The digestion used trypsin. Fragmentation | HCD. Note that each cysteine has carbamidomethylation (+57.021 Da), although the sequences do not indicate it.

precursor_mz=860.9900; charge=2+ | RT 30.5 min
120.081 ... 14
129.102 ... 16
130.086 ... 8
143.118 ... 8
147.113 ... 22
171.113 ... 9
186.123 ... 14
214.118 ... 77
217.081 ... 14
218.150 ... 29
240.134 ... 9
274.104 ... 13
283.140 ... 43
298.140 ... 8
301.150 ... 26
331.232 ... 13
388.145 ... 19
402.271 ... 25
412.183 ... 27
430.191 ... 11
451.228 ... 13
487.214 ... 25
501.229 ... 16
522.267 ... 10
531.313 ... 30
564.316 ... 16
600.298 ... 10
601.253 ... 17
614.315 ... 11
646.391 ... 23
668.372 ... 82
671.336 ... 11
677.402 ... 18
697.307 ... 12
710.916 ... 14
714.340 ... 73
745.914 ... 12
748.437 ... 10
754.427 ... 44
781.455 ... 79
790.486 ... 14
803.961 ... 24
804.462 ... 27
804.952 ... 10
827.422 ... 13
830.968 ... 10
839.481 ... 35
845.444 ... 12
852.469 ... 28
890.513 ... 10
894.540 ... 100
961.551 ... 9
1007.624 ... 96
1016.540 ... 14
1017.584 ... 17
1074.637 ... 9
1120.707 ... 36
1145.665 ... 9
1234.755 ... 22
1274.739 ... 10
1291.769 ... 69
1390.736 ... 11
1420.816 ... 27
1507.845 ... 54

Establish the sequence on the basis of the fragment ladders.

The precursor ion (m/z 860.9900, charge 2+) has a neutral mass of 1719.965 Da.

The y series goes from the C-terminus, and its starting value is water plus a proton (19.018):
y1 147.113: +128.095 = K
y2 218.150: +71.037 = A
y3 331.232: +113.082 = L/I
y4 402.271: +71.039 = A
y5 531.313: +129.042 = E
y6 668.372: +137.059 = H
y7 781.455: +113.083 = L/I
y8 894.540: +113.085 = L/I
y9 1007.624: +113.084 = L/I
y10 1120.707: +113.083 = L/I
y11 1234.755: +114.048 = N
y12 1291.769: +57.014 = G
y13 1420.816: +129.047 = E
y14 1507.845: +87.029 = S
Step from the final y ion to the whole peptide (MH+): 213.13 = a gap that fits G + R, or N + V (order open)

b ladder, read from the N-terminal end, beginning with a proton (1.007):
b2 214.118: +213.111 = a gap that fits G + R, or N + V (order open)
b3 301.150: +87.032 = S
b4 430.191: +129.041 = E
b5 487.214: +57.023 = G
b6 601.253: +114.039 = N
b7 714.340: +113.087 = L/I
b8 827.422: +113.082 = L/I
b ion 1390.736: +563.314 = unidentified residues
The gap from the last b ion to the whole peptide (MH+, less water) is 312.23, which corresponds to unidentified residues

Putting the steps together: <gap 213.111>SEGNLLLLHEALAK. This is not a full sequence. Any L could be I.

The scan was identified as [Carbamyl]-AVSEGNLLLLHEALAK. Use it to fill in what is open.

[Carbamyl]-AV accounts for the 213.111 gap (calc. 213.111).
Whole peptide: calculated 1719.952 Da, measured 1719.965.

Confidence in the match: probable, 90%
Fragment ions:
- y1-H2O, 129.102
- y1-NH3, 130.086
- y1, 147.113
- a2, 186.123
- b2, 214.118
- int. SE, 217.081
- y2, 218.150
- int. SEG, 274.104
- b3-H2O, 283.140
- b3, 301.150
- y3, 331.232
- int. SEGN, 388.145
- y4, 402.271
- b4-H2O, 412.183
- b4, 430.191
- int. LHEA, 451.228
- b5, 487.214
- y5, 531.313
- b6, 601.253
- y12 2+, 646.391
- y6, 668.372
- y13 2+, 710.916
- b7, 714.340
- y14-NH3 2+, 745.914
- y14 2+, 754.427
- y7, 781.455
- y15 2+, 803.961
- y15 2+ 13C, 804.462
- b8, 827.422
- parent-NH3 2+, 852.469
- y8, 894.540
- y9, 1007.624
- y10, 1120.707
- y11, 1234.755
- y12-NH3, 1274.739
- y12, 1291.769
- b13, 1390.736
- y13, 1420.816
- y14, 1507.845